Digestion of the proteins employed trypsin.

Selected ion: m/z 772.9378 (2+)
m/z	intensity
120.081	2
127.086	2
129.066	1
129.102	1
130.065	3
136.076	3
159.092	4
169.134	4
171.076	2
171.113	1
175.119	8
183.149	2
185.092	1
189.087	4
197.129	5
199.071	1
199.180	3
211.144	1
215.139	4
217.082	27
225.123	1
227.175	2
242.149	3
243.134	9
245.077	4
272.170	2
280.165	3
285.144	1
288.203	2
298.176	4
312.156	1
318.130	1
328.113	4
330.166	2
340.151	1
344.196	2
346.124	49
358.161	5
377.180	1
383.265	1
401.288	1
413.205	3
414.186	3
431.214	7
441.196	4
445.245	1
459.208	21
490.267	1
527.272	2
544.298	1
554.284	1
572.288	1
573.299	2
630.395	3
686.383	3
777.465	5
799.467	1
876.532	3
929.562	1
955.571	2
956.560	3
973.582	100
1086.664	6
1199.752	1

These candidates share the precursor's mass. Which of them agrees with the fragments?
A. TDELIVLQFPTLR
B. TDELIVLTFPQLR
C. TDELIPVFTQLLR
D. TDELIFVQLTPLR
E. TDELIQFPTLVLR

Pick C, TDELIPVFTQLLR. Per candidate, the matched b and y ions number 9 for A, 9 for B, 13 for C, 9 for D and 9 for E.

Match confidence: confident
Fragment annotation: 120.081 (F immonium); 169.134 (int. PV-CO); 175.119 (y1); 183.149 (int. IP-CO); 189.087 (a2); 197.129 (int. PV); 199.071 (b2-H2O); 199.180 (int. LI-CO); 211.144 (int. IP); 215.139 (int. EL-CO); 217.082 (b2); 225.123 (int. EL-H2O); 227.175 (int. LI); 242.149 (int. QL); 243.134 (int. EL); 245.077 (int. DE); 288.203 (y2); 318.130 (a3); 328.113 (b3-H2O); 340.151 (int. DEL-H2O); 344.196 (int. PVF); 346.124 (b3); 358.161 (int. DEL); 377.180 (int. FTQ); 401.288 (y3); 431.214 (a4); 441.196 (b4-H2O); 445.245 (int. PVFT); 459.208 (b4); 490.267 (int. FTQL); 544.298 (a5); 554.284 (b5-H2O); 572.288 (b5); 573.299 (int. PVFTQ); 630.395 (y5); 686.383 (int. PVFTQL); 777.465 (y6); 876.532 (y7); 955.571 (y8-H2O); 956.560 (y8-NH3); 973.582 (y8); 1086.664 (y9); 1199.752 (y10)